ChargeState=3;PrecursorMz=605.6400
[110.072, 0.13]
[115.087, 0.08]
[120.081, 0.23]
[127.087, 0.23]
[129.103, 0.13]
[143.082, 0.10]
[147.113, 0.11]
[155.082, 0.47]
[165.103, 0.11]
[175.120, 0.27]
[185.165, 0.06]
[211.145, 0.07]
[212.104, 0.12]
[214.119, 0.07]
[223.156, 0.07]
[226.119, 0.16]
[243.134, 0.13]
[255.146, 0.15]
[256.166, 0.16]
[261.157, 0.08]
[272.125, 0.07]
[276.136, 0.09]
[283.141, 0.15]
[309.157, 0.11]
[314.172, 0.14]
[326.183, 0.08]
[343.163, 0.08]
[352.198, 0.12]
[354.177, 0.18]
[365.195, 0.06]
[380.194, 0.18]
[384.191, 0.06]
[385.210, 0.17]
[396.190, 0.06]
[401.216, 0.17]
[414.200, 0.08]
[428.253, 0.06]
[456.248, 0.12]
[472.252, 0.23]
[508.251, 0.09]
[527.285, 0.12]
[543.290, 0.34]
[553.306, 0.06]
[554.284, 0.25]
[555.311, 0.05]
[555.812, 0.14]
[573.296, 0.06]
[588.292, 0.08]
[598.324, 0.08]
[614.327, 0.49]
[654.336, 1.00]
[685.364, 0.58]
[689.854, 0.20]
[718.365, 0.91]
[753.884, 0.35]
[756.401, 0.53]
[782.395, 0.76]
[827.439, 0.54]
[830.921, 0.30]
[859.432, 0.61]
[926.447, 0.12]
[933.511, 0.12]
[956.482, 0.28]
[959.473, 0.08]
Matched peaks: 127.087 a2, 155.082 b2, 175.120 y1, 212.104 int GPG, 226.119 int PGA, 283.141 int GPGA, 309.157 b4, 352.198 a5, 354.177 int PGAGA, 380.194 b5, 508.251 b7, 554.284 y18^3, 654.336 y13^2, 689.854 y14^2, 718.365 y15^2, 753.884 y16^2, 782.395 y17^2, 830.921 y18^2, 859.432 y19^2, 926.447 y9
Peptide candidates: {"PGPGAGAPAGRPEGGGPWAR": 0.90}
Mods: none; Elemental formula: C79H119N27O23; Theoretical neutral mass: 1813.8972 Da; Mass error: +0.5 ppm; Matched intensity: 50%; Protein: Inositol-trisphosphate 3-kinase C (ITPKC, Q96DU7); Order taken from the database: P8-R11, P12-A19

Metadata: The sample was sourced from Homo sapiens. Recorded for this sample: strain: HMEC; material: cell line. enzyme=trypsin. Method used for fragmentation: HCD.